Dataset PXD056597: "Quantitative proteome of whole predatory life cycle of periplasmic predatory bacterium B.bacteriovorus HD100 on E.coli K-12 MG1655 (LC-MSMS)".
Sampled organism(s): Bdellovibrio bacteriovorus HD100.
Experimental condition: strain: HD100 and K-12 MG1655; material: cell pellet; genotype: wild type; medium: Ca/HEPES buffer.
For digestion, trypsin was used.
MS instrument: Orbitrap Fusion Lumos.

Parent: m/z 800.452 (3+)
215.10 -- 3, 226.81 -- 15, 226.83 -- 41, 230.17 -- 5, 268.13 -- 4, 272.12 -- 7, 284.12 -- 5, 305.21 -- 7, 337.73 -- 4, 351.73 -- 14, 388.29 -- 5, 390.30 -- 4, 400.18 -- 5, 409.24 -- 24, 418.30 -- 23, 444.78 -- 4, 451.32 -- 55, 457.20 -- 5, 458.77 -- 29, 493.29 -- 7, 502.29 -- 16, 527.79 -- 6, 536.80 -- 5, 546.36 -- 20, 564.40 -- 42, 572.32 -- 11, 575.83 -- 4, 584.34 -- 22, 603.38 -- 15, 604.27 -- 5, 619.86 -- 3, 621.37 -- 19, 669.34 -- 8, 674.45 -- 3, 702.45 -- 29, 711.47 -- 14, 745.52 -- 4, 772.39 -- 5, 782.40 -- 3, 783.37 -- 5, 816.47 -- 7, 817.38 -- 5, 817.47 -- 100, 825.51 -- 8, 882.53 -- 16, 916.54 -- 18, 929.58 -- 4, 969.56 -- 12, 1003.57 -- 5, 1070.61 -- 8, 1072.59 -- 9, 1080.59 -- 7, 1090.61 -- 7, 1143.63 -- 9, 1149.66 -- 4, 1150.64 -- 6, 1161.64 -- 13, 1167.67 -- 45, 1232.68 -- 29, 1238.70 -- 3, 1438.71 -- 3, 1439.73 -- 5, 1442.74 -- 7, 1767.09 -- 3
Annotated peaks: internal VD at 215.10 | internal GVD at 272.12 | cleaved tag at 305.21 | a1 at 390.30 | internal QGVD at 400.18 | b1 at 418.30 | y1 at 451.32 | internal PTSGN at 457.20 | b2 at 546.36 | y2 at 564.40 | y8-NH3++ at 575.83 | y8++ at 584.34 | b3 at 603.38 | internal PTSGNF at 604.27 | y9++ at 619.86 | a4 at 674.45 | b4 at 702.45 | y3 at 711.47 | b5 at 817.47 | y4 at 825.51 | y5 at 882.53 | b6 at 916.54 | y6 at 969.56 | b7 at 1003.57 | y7 at 1070.61 | b8-H2O at 1072.59 | b8 at 1090.61 | b9-H2O at 1143.63 | y8-H2O at 1149.66 | y8-NH3 at 1150.64 | b9 at 1161.64 | y8 at 1167.67 | b10 at 1232.68 | y9 at 1238.70
Sequence: [+304.2071]-IQGVDVSSAAPTSGNFLK[+304.2071]
Match confidence: confident, 99%
Modified residues: a TMTpro tag on the N-terminus and a TMTpro tag on K18
Theoretical neutral mass: 2398.3353 Da
Intensity explained: 67%
Backbone bonds with an ion: 17 of 17
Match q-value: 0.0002
Residues whose order the peaks leave open: none